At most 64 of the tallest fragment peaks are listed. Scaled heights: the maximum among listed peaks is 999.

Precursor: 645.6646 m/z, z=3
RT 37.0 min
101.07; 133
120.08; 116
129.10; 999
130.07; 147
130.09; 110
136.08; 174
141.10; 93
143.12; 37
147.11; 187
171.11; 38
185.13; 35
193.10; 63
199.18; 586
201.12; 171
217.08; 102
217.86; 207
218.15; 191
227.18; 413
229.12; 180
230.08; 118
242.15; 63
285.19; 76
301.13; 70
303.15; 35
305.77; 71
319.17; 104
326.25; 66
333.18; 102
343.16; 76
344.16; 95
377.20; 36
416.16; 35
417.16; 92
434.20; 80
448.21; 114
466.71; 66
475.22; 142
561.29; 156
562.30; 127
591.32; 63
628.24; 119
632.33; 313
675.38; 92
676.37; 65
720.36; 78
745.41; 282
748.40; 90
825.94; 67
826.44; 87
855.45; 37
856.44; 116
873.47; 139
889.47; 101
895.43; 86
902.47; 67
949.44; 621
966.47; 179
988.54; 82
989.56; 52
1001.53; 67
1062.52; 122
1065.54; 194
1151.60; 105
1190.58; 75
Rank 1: (+57.02)-YRITENDIQIALDDAK
Probability: 0.65
Close rivals: -
Precursor neutral mass: 1933.972 Da
Assignments:
- y_1-H2O, 129.10
- b_7, 949.44
- y_6, 632.33
- y_7, 745.41
- y_2, 218.15
- y_1, 147.11
- imm(Y), 136.08
- y_2-NH3, 201.12
- y_5, 561.29
- b_7++, 475.22
- y_8, 873.47
- imm(Q), 101.07
- b_8, 1062.52
- y_8-NH3, 856.44
- y_4, 448.21
- y_1-NH3, 130.09
- y_3, 333.18
- b_5, 720.36
- NDI internal, 343.16
- b_9, 1190.58
- b_7-NH3++, 466.71
- a_1, 193.10
- b_4, 591.32
- b_2, 377.20

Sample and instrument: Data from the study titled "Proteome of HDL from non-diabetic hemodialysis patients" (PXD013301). Species of origin: Homo sapiens. Experimental condition: material: HDL from plasma; clinical group: hemodialysis, non-diabetic. Proteins were cut into peptides with trypsin. Instrument = Q Exactive.